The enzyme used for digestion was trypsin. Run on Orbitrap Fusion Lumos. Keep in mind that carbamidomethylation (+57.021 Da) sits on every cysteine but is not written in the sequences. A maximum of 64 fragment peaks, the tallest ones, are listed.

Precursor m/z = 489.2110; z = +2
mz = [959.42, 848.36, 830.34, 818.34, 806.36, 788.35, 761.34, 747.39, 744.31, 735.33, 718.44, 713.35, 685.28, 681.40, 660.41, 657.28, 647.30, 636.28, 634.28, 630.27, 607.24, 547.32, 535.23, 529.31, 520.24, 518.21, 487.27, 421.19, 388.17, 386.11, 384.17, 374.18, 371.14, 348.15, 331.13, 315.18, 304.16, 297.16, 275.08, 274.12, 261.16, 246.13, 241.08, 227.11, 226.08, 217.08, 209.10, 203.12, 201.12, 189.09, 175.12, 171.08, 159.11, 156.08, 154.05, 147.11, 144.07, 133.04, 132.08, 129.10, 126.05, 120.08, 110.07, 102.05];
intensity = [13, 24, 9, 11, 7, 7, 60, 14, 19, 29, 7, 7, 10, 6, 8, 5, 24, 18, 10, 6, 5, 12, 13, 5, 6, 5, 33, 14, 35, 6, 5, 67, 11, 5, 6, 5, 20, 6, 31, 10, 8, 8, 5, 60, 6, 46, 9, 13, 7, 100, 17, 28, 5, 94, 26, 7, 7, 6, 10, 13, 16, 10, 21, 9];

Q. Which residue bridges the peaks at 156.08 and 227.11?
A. Between the peaks lies a gap of 71.03, matching alanine (A), for which the residue mass is 71.04.

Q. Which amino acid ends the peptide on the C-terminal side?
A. It is histidine (H).

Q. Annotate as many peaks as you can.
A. 102.05 -> imm. E, 110.07 -> imm. H, 120.08 -> imm. F, 133.04 -> imm. C(cam), 156.08 -> y1, 189.09 -> a2, 209.10 -> y2-H2O, 217.08 -> b2, 227.11 -> y2, 246.13 -> int CL-CO, 274.12 -> int CL, 275.08 -> int NC, 331.13 -> b3, 374.18 -> y3, 388.17 -> int NCL, 421.19 -> int CLF, 487.27 -> y4, 535.23 -> int NCLF, 647.30 -> y5, 744.31 -> y6-NH3, 761.34 -> y6

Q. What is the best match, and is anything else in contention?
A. SENCLFAH
Est. probability: 0.99

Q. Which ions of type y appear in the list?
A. y1, y2, y3, y4, y5 and y6.

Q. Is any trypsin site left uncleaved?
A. The peptide contains none.